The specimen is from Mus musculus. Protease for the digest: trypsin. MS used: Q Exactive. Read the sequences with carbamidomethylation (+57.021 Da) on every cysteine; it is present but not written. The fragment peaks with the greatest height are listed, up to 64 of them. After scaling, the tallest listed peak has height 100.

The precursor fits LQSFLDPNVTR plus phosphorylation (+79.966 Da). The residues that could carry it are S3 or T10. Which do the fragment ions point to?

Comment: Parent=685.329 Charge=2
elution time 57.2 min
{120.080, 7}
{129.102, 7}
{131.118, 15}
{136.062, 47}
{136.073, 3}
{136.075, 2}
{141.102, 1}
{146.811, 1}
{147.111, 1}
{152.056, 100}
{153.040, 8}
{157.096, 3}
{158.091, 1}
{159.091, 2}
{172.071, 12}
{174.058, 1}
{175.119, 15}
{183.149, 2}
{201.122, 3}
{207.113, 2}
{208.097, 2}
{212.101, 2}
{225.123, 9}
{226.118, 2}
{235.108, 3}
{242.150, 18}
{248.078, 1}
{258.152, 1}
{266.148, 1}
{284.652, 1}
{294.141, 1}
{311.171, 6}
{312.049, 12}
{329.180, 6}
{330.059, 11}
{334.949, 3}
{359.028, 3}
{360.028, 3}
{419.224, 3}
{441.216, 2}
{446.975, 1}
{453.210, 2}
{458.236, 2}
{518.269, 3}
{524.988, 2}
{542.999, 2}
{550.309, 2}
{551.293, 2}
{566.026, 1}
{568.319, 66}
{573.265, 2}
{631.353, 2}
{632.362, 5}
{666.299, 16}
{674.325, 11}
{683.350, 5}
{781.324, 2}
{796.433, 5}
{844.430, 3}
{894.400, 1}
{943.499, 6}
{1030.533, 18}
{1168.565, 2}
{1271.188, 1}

Site assignment: T10 (LQSFLDPNVT[+79.9663]R). The assignment to T10 agrees with b3 at 329.180, y5 at 666.299 and y6 at 781.324, while the assignment to S3 does not.

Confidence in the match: near certain
Peak labels: 120.080 -> imm(F) | 158.091 -> y1-NH3 | 175.119 -> y1 | 225.123 -> b2-NH3 | 242.150 -> b2 | 258.152 -> y2-H3PO4 | 311.171 -> b3-H2O | 329.180 -> b3 | 458.236 -> b4-H2O | 568.319 -> y5-H3PO4 | 666.299 -> y5 | 683.350 -> y6-H3PO4 | 781.324 -> y6 | 796.433 -> y7-H3PO4 | 894.400 -> y7 | 943.499 -> y8-H3PO4 | 1030.533 -> y9-H3PO4